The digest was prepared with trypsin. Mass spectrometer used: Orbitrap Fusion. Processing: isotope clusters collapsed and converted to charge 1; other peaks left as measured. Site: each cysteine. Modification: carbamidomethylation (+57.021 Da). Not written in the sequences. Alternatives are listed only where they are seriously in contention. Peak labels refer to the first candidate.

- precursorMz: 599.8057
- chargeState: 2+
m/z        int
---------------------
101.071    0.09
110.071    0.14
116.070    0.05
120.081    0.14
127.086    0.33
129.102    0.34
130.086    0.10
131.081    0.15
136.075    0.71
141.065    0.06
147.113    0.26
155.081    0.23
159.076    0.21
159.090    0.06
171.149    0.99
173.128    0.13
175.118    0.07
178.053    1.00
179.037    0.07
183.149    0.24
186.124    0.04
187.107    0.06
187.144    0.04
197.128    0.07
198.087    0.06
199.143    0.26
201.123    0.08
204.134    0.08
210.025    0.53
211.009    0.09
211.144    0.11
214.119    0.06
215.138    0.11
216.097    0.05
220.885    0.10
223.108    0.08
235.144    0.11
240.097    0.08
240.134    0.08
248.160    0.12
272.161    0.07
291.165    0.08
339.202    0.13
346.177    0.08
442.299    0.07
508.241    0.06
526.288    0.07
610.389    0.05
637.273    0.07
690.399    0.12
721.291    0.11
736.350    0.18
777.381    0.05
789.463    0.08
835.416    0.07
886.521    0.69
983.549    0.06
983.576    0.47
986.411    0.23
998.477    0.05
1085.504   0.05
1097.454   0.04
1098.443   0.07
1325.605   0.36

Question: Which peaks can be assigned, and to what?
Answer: 147.11 y1, 508.24 y4, 637.27 y5, 736.35 y6, 835.42 y7, 998.48 y8, 1085.50 y9, 201.12 b2, 129.10 y1-H2O, 130.09 y1-NH3, 346.18 b3-H2O, 173.13 a2, 136.08 imm Y

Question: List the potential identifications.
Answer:
1) LSYVVEMTEK [98%]

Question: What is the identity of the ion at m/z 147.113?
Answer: m/z 147.113 = y1; the last residue (K), charge 1+.

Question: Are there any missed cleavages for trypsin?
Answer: None were missed.

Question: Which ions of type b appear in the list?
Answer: b2.